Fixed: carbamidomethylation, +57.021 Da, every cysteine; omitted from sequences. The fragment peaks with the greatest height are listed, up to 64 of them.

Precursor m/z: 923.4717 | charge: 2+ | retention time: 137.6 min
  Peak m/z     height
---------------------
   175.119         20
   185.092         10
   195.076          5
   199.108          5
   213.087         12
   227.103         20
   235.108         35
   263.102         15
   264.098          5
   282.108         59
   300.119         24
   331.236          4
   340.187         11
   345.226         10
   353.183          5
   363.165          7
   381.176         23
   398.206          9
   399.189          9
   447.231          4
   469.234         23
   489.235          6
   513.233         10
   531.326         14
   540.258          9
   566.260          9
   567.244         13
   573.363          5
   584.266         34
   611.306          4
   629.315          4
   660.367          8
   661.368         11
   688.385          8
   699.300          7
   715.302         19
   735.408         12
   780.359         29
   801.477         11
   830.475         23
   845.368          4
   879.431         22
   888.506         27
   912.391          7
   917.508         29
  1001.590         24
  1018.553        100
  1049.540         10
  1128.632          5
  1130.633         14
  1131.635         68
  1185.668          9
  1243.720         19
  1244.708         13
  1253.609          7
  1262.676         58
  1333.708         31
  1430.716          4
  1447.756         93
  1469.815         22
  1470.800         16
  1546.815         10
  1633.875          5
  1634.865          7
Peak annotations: y1 (175.119); a2 (185.092); b2-H2O (195.076); b2 (213.087); b3-H2O (282.108); b3 (300.119); y3 (345.226); b4-H2O (381.176); int(PSVN) (398.206); b4 (399.189); b5 (513.233); y5 (531.326); b6-H2O (566.260); b6-NH3 (567.244); b6 (584.266); y6 (660.367); b7 (715.302); y8 (830.475); y9 (917.508); y10 (1018.553); y11 (1131.635); y12 (1262.676); y13 (1333.708); y14-NH3 (1430.716); y14 (1447.756); y15 (1546.815); y16 (1633.875); y16 13C (1634.865)
Candidates:
#1 DPSVNAMITSGLESVGIR (0.99)
Modifications: none
Elemental formula: C77H132N22O28S
Intensity explained: 62%
Bond coverage: 13 of 17
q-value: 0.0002
Protein: Threonylcarbamoyl-AMP synthase (B9G79_16600, A0A1Z3NCB4)
Protein positions: 96-113
Organism: Bdellovibrio bacteriovorus
Measured neutral mass: 1844.929 Da
Order taken from the database: D1-P2, G11-L12, S14-V15, G16-I17

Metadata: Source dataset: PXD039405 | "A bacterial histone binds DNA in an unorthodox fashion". The sample: organism: Bdellovibrio bacteriovorus; material: cells; extract: whole cell extract; method: Q Exactive, HCD, 120 min gradient. Peptides were generated by digestion with trypsin. Ions fragmented via HCD.